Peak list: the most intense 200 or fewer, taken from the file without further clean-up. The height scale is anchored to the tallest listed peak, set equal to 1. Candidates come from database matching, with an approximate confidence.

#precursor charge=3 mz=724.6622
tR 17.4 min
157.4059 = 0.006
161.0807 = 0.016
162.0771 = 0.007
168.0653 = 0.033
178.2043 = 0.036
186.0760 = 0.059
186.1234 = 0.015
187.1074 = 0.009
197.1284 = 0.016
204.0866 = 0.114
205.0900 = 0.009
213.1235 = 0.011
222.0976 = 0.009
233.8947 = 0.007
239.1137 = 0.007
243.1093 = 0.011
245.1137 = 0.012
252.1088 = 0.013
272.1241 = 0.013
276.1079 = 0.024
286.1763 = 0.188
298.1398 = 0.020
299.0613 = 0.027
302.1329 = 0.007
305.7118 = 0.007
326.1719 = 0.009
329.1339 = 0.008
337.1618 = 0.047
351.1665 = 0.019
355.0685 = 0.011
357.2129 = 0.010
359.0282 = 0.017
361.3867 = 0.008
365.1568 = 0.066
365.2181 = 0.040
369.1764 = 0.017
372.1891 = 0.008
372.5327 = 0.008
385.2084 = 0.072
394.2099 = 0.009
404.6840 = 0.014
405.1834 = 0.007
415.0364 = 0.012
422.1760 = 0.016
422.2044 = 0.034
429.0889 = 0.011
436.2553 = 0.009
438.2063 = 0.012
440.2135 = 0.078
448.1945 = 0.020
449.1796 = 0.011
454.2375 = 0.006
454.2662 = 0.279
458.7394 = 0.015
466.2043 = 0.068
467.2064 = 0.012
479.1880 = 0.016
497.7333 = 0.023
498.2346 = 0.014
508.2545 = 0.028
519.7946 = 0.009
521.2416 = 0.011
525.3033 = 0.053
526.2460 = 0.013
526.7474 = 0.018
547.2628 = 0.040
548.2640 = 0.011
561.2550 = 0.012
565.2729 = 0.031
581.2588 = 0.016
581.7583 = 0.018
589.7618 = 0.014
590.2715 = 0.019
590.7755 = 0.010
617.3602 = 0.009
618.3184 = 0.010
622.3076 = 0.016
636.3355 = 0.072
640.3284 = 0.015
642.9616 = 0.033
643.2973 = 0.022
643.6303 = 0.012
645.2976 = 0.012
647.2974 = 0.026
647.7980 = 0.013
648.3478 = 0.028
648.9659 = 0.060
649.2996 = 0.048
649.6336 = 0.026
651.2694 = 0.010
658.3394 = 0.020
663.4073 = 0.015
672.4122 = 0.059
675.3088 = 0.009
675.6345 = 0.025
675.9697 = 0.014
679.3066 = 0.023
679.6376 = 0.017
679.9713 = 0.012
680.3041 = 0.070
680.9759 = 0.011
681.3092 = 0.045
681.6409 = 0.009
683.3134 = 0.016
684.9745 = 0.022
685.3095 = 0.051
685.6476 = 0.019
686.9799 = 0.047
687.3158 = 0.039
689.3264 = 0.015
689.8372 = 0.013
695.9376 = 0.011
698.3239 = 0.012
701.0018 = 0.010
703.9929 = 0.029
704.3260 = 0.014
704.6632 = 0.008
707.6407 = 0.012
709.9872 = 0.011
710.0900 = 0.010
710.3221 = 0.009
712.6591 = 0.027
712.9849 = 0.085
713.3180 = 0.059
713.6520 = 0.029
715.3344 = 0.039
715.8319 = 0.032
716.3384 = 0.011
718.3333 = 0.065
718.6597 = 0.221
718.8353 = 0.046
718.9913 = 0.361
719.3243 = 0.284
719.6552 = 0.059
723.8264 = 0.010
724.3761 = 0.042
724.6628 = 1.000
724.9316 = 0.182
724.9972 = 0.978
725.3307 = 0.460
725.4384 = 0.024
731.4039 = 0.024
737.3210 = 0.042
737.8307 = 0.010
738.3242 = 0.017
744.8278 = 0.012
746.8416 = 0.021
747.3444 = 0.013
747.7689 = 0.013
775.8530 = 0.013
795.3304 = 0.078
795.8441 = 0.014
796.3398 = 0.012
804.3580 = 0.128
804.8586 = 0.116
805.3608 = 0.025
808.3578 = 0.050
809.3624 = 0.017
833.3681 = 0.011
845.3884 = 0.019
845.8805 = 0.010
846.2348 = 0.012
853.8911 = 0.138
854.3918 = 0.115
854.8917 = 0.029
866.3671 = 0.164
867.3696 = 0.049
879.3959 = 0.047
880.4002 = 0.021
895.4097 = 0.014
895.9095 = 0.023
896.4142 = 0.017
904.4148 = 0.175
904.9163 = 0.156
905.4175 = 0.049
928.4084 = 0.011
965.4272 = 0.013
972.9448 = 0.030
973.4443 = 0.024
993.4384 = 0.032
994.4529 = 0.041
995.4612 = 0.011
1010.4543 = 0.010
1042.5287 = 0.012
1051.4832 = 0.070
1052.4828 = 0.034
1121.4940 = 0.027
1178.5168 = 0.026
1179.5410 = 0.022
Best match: (+42.01)-ANHTVGDAANQGKADGDRTMT (0.99)
Theoretical neutral mass: 2170.9662 Da | Mass error: -0.6 ppm | Share of listed intensity explained: 69% | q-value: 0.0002 | From protein: Uncharacterized protein (LOC112287036, A0A2K1K278) | Location: 2-22 | Taxon: Physcomitrium patens | Observed mass: 2170.965 Da | Residues the ladder does not order: G16-D17, R18-T21
Interpreted peaks:
ion	m/z
y4	508.2545
y6	680.3041
y7	795.3304
y8	866.3671
y9	994.4529
y9(2+)	497.7333
y10	1051.4832
y10(2+)	526.2460
y11	1179.5410
y11(2+)	590.2715
y12(2+)	647.2974
y14(2+)	718.3333
y15(2+)	775.8530
y16(2+)	804.3580
y17(2+)	853.8911
y18(2+)	904.4148
y19(2+)	972.9448
y19(3+)	648.9659
y20(3+)	686.9799
b3	365.1568
b4	466.2043
b5	565.2729
b7	737.3210
b8	808.3578
b8(2+)	404.6840
b9	879.3959
b10	993.4384
b11	1121.4940
b11(2+)	561.2550
b12	1178.5168
b12(2+)	589.7618
b14(2+)	689.3264
b15(2+)	746.8416
y11-NH3(2+)	581.7583
y16-NH3(2+)	795.8441
y18-H2O(2+)	895.4097
y18-NH3(2+)	895.9095
b4-H2O	448.1945
b4-NH3	449.1796
b5-H2O	547.2628
b13-NH3(2+)	645.2976
a3	337.1618
a4	438.2063
p-H2O(3+)	718.6597
p-NH3(3+)	718.9913
p(3+)	724.6628
int. GK	186.1234
int. HT	239.1137
int. NQ	243.1093
int. NH	252.1088
int. VGD	272.1241
int. GKAD	372.1891
b8(2+) 13C	405.1834
b4 13C	467.2064
y9(2+) 13C	498.2346
y10(2+) 13C	526.7474
b5-H2O 13C	548.2640
y11(2+) 13C	590.7755
y12(2+) 13C	647.7980
y19(3+) 13C	649.2996
y19(3+) 13C2	649.6336
y6 13C	681.3092
y20(3+) 13C	687.3158
y14(2+) 13C	718.8353
p-NH3(3+) 13C	719.3243
p-NH3(3+) 13C2	719.6552
p(3+) 13C	724.9972
p(3+) 13C2	725.3307
b7 13C	738.3242
b15(2+) 13C	747.3444
y16-NH3(2+) 13C	796.3398
y16(2+) 13C	804.8586
y16(2+) 13C2	805.3608
b8 13C	809.3624
y17(2+) 13C	854.3918
y17(2+) 13C2	854.8917
y8 13C	867.3696
b9 13C	880.4002
y18-NH3(2+) 13C	896.4142
y18(2+) 13C	904.9163
y18(2+) 13C2	905.4175
y19(2+) 13C	973.4443
y9 13C	995.4612
y10 13C	1052.4828

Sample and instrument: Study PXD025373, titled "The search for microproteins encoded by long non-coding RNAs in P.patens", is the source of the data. Organism of origin: Physcomitrium patens. Sample details: material: gametophore; extract: endogenous peptides. No protease was used to prepare these peptides. Tandem mass spectra were obtained on Q Exactive HF by means of HCD fragmentation.